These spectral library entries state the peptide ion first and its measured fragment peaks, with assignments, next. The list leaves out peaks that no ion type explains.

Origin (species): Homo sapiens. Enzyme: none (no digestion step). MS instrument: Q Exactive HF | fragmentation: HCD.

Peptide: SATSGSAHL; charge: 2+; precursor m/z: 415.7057
(60.045 | 14) "a1"
(74.061 | 30) "T immonium"
(86.097 | 33) "L/I immonium"
(110.072 | 34) "H immonium"
(131.082 | 100) "a2"
(132.103 | 14) "y1"
(159.077 | 66) "b2"
(214.119 | 6) "y4(2+)"
(242.114 | 5) "b3-H2O"
(260.125 | 8) "b3"
(269.162 | 37) "y2"
(327.665 | 9) "y7-H2O(2+)"
(340.200 | 5) "y3"
(353.158 | 5) "int GSAH"
(363.184 | 12) "y8-H2O(2+)"
(406.700 | 6) "precursor-H2O(2+)"
(427.232 | 6) "y4"
(484.253 | 23) "y5"
(571.286 | 25) "y6"
(672.333 | 17) "y7"
Confidence: 0.99

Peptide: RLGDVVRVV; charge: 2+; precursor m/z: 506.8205
(72.082 | 53) "V immonium"
(86.097 | 100) "L/I immonium"
(112.088 | 9) "R-NH3 immonium"
(118.087 | 10) "y1"
(217.156 | 6) "y2"
(356.231 | 4) "y3-NH3"
(390.231 | 5) "b7-NH3(2+)"
(398.744 | 32) "b7(2+)"
(425.215 | 6) "b4-NH3"
(442.243 | 32) "b4"
(448.279 | 4) "b8(2+)"
(472.325 | 4) "y4"
(498.305 | 55) "precursor-NH3(2+)"
(541.311 | 10) "b5"
(571.395 | 24) "y5"
(640.381 | 5) "b6"
(743.443 | 7) "y7"
(779.454 | 10) "b7-NH3"
(856.527 | 7) "y8"
Confidence: 0.99

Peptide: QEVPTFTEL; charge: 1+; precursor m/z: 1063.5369
(84.045 | 4) "E-H2O immonium"
(86.097 | 6) "L/I immonium"
(101.072 | 7) "a1"
(120.081 | 14) "F immonium"
(230.114 | 5) "a2"
(243.135 | 11) "y2-H2O"
(258.109 | 46) "b2"
(261.145 | 10) "y2"
(328.167 | 44) "int PTF-H2O"
(346.177 | 30) "int PTF"
(357.178 | 44) "b3"
(360.156 | 14) "int FTE-H2O"
(362.193 | 5) "y3"
(378.167 | 7) "int FTE"
(437.207 | 4) "b4-NH3"
(447.225 | 46) "int PTFT"
(491.251 | 7) "y4-H2O"
(509.263 | 9) "y4"
(538.252 | 8) "b5-NH3"
(576.268 | 41) "int PTFTE"
(592.299 | 5) "y5-H2O"
(689.353 | 26) "y6-H2O"
(707.363 | 100) "y6"
(803.400 | 4) "b7"
(806.432 | 10) "y7"
(1045.525 | 12) "precursor-H2O"
Confidence: 0.99